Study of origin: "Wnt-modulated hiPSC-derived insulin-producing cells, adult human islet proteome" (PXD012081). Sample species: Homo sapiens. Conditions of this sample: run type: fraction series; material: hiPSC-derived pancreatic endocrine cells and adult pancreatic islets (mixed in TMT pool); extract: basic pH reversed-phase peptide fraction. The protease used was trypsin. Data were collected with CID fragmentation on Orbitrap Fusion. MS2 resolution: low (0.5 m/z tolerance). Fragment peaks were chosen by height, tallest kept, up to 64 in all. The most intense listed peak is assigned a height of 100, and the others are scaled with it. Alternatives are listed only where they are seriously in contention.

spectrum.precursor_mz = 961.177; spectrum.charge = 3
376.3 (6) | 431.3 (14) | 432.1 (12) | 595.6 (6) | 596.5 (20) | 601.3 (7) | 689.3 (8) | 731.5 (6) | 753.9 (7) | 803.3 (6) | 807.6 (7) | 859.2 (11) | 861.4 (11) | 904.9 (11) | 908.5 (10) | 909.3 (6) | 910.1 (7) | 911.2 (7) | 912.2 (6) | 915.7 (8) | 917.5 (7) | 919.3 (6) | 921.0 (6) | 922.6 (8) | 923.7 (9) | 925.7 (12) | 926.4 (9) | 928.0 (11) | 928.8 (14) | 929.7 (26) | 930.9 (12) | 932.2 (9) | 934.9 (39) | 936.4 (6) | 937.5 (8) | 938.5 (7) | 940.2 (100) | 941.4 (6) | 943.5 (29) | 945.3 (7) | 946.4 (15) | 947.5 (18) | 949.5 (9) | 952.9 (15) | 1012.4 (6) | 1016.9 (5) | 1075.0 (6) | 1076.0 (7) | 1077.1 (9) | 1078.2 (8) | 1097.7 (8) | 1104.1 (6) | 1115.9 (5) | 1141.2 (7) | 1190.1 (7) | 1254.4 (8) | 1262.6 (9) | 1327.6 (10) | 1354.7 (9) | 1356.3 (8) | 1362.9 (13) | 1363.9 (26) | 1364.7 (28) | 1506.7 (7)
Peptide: [TMT6plex]-EIEEESETTVEADLTDK[TMT6plex]QK[TMT6plex] 0.90
Mods: a TMT 6/10/11-plex tag on the N-terminus, a TMT 6/10/11-plex tag on K17 and a TMT 6/10/11-plex tag on K19 | Molecular formula: C114[13C]12H208N25[15N]3O47 | Monoisotopic mass: 2880.5060 Da | Intensity explained: 10% | Source protein: Metastasis-associated protein MTA3 (MTA3, Q9BTC8) | Residues: 65-83 | Taxon: Homo sapiens | Observed mass: 2880.509 Da
Peak labels: 376.3: y1 | 431.3: y3++ | 601.3: b3 | 859.2: b5 | 861.4: y3 | 946.4: b6 | 1141.2: y16++ | 1262.6: y18++